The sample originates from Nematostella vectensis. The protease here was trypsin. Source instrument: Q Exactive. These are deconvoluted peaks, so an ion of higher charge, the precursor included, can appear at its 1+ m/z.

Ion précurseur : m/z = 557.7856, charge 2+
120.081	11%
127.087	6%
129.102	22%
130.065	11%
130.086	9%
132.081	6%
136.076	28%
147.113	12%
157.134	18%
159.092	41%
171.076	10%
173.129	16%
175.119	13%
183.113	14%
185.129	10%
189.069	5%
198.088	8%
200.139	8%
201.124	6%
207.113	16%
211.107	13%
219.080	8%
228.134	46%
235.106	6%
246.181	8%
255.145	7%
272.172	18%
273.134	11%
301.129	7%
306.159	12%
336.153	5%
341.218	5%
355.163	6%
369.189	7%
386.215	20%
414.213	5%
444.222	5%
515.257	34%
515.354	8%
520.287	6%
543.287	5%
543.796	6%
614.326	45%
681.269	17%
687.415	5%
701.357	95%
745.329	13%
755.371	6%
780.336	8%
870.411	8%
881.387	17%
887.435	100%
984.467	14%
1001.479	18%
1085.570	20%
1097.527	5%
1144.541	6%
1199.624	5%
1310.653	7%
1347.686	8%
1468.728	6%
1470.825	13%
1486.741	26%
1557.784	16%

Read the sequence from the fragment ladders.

In neutral form, the 2+ precursor at m/z 557.7856 has a mass of 1113.557 Da.

The y ions, taken from the C-terminus, build up from water plus a proton (19.018):
y1 175.119: +156.101 = R
y2 272.172: +97.053 = P
y3 386.215: +114.043 = N
y4 515.257: +129.042 = E
y5 614.326: +99.069 = V
y6 701.357: +87.031 = S
y7 887.435: +186.078 = W
y8 1001.479: +114.044 = N
Whole peptide (MH+) minus the last y ion: 113.08 = L/I

For the b series, read from the N-terminus and start from a proton (1.007):
b2 228.134: +227.127 = possibly A + R, or L/I + N, or Q + V (order not shown)
b3 414.213: +186.079 = W

Sequence matched: INWSVENPR (theoretical mass 1113.557 Da). Caveat: nothing in these steps tells L from I.

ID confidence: firm
Fragment annotation: 175.119 = y1 +R | 272.172 = y2 +P | 386.215 = y3 +N | 515.257 = y4 +E | 614.326 = y5 +V | 701.357 = y6 +S | 887.435 = y7 +W | 444.222 = y7^2 | 1001.479 = y8 +N | 228.134 = b2 +IN | 414.213 = b3 +W | 255.145 = y2-NH3 | 369.189 = y3-NH3 | 870.411 = y7-NH3 | 211.107 = b2-NH3 | 200.139 = a2 | 273.134 = int NW-CO | 301.129 = int NW | 159.092 = imm W